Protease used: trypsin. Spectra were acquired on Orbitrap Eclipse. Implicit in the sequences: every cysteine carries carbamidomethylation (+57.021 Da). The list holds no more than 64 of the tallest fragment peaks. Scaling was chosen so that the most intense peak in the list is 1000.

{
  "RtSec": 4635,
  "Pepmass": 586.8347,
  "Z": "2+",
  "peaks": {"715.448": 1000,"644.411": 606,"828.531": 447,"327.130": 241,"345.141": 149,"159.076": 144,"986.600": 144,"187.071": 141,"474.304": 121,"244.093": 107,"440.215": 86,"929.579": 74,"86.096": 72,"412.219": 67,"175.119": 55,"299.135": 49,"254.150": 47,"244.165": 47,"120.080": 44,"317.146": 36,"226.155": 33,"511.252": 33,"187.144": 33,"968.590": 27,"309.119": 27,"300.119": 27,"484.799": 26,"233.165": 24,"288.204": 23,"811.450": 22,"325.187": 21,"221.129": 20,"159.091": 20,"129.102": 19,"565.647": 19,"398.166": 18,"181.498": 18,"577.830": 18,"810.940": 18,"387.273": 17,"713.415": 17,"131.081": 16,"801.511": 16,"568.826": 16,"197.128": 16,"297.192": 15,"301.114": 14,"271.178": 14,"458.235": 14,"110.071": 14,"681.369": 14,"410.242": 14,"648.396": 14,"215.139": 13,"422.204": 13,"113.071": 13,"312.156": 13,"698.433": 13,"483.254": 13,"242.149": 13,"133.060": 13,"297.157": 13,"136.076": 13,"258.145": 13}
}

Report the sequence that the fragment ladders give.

The precursor at m/z 586.8347, charge 2+, has a neutral mass of 1171.655 Da.

Starting from water plus a proton (19.018), the y series reads from the C-terminus:
y1 175.119: +156.101 = R
y2 288.204: +113.085 = L/I
y3 387.273: +99.069 = V
y4 474.304: +87.031 = S
y6 644.411: +170.107 = a gap that may be A + V, or G + L/I (this step gives no order)
y7 715.448: +71.037 = A
y8 828.531: +113.083 = L/I
y9 929.579: +101.048 = T
y10 986.600: +57.021 = G
MH+ exceeds the last y ion by 186.06, corresponding to a gap that may be W, or A + D, or E + G (this step gives no order)

b ladder from the N-terminus, baseline proton = 1.007:
b 187.071: +186.064 = a gap that may be W, or A + D, or E + G (this step gives no order)
b 244.093: +57.022 = G
b 345.141: +101.048 = T

Combined: [186.064]GTLA[170.107]SVLR. These steps give only the mass of each gap. Mass does not tell L from I, so L stands for either.

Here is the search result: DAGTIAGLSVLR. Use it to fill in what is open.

- DA: calculated 186.064, observed 186.064
- GL: calculated 170.106, observed 170.107
Its calculated mass is 1171.656 Da, and the precursor gives 1171.655.

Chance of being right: 0.99
Explained peaks: {"L/I immonium": 86.10, "a2": 159.08, "y1": 175.12, "b2": 187.07, "internal TI-CO": 187.14, "internal TI-H2O": 197.13, "internal TI": 215.14, "internal IAG": 242.15, "b3": 244.09, "internal GLS": 258.15, "y2-NH3": 271.18, "y2": 288.20, "a4": 317.15, "b4-H2O": 327.13, "b4": 345.14, "y3": 387.27, "b5-H2O": 440.22, "y4": 474.30, "y10-H2O^2": 484.80, "b6-H2O": 511.25, "p-H2O^2": 577.83, "y6": 644.41, "y7": 715.45, "y8": 828.53, "y9": 929.58, "y10-H2O": 968.59, "y10": 986.60}